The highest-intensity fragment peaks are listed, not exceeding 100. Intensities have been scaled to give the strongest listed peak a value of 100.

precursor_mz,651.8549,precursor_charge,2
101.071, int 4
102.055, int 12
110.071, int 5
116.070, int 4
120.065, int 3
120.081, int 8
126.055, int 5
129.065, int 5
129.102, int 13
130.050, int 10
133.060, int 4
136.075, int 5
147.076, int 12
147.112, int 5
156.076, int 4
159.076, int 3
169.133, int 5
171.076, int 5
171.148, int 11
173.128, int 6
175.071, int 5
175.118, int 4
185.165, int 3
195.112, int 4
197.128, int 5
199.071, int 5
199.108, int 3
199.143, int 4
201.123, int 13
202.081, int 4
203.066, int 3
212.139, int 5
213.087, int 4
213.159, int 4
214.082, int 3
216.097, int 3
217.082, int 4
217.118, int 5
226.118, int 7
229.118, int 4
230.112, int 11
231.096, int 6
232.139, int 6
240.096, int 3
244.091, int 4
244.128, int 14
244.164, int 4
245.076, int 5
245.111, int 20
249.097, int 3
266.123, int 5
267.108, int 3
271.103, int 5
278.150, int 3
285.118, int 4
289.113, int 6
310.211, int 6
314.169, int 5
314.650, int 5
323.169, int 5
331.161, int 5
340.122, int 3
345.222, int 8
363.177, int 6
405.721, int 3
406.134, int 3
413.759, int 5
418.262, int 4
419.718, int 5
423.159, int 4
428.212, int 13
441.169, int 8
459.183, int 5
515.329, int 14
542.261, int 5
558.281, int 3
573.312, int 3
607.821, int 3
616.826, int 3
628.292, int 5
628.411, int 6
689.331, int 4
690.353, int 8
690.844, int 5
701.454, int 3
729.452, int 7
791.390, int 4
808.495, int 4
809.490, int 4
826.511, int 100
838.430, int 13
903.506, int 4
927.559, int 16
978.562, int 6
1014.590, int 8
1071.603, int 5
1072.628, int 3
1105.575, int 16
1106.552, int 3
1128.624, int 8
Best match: SSGGSTPTLGIIGR (99%)
Mass error: +1.0 ppm; Share of listed intensity explained: 35%; Cleavages seen: 11 of 13; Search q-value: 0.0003; Source protein: DUF1177 domain-containing protein (GXM18_16020, A0ABX6J9T1); Residues: 61-74; Neutral mass: 1301.695 Da; Stretches of unproven order: G10-I11
Annotation: 175.118: y(1), 232.139: y(2), 345.222: y(3), 515.329: y(5), 628.411: y(6), 729.452: y(7), 826.511: y(8), 413.759: y(8)(2+), 927.559: y(9), 1014.590: y(10), 1071.603: y(11), 1128.624: y(12), 175.071: b(2), 289.113: b(4), 808.495: y(8)-18, 809.490: y(8)-17, 214.082: b(3)-18, 271.103: b(4)-18, 459.183: b(6)-18, 147.076: a(2), 202.081: int SGG

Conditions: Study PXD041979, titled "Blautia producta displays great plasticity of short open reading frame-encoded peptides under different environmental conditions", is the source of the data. Sampled organism(s): Blautia producta ATCC 27340 = DSM 2950. The sample: strain: DSM 2950; genome: CP039126; material: cells; time: exponential phase; medium: YCFA; extract: low-molecular-weight fraction, basic depletion (ACN/TEAB). The peptides come from proteins digested with trypsin. Fragmented using HCD.